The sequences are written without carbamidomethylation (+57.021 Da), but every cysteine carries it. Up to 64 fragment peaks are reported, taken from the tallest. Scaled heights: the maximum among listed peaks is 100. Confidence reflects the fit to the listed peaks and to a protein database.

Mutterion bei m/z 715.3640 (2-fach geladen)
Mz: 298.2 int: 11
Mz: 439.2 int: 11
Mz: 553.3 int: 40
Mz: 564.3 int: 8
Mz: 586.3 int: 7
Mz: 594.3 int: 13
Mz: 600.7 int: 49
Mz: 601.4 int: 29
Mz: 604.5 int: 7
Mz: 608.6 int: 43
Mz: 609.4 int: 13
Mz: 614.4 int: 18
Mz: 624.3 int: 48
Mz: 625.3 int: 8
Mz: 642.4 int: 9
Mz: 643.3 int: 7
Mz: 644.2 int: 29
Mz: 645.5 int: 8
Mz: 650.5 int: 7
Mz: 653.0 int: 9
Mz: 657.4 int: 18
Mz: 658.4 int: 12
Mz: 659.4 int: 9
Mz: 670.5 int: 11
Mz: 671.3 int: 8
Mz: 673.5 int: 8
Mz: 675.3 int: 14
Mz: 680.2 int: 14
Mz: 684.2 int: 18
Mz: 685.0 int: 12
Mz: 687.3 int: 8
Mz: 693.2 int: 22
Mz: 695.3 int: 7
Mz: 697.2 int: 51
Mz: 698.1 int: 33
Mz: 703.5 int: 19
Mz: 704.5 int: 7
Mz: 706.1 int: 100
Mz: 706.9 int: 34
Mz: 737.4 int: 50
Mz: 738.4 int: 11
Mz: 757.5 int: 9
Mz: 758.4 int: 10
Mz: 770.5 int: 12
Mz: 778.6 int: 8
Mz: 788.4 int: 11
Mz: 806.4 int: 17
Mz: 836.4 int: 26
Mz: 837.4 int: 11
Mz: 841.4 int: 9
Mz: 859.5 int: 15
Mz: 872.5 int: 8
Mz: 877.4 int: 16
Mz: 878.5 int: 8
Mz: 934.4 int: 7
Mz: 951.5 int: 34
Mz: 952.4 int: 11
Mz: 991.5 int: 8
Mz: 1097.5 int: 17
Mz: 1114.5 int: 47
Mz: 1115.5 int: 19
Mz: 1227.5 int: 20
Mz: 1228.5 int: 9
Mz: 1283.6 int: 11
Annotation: 439.2 -> y3 +YEK | 553.3 -> y4 +N | 624.3 -> y5 +A | 737.4 -> y6 +I | 836.4 -> y7 +V | 951.5 -> y8 +D | 1114.5 -> y9 +Y | 1227.5 -> y10 +I | 614.4 -> y10^2 | 594.3 -> b5 | 693.2 -> b6 +V | 806.4 -> b7 +I | 877.4 -> b8 +A | 991.5 -> b9 +N | 1283.6 -> b11 +YE | 934.4 -> y8-NH3 | 1097.5 -> y9-NH3 | 298.2 -> b3-H2O | 675.3 -> b6-H2O | 788.4 -> b7-H2O | 859.5 -> b8-H2O | 706.1 -> prec-H2O^2 | 625.3 -> y5 M+1 | 738.4 -> y6 M+1 | 837.4 -> y7 M+1 | 878.5 -> b8 M+1 | 952.4 -> y8 M+1 | 1115.5 -> y9 M+1 | 1228.5 -> y10 M+1
Best hit: TTIYDVIANYEK (firm, 99%)
Modified residues: none; Elemental formula: C65H100N14O22; Intensity explained: 53%; Precursor neutral mass: 1428.713 Da; Residues whose order the peaks leave open: Y10-E11

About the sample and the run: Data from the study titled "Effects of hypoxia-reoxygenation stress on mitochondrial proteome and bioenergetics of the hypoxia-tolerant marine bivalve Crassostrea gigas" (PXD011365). Species: Magallana gigas. Sample details: material: gill mitochondria; extract: phosphoprotein-enriched mitochondrial proteins. Enzyme used for proteolysis: trypsin. Fragment m/z values are accurate only to about 0.5.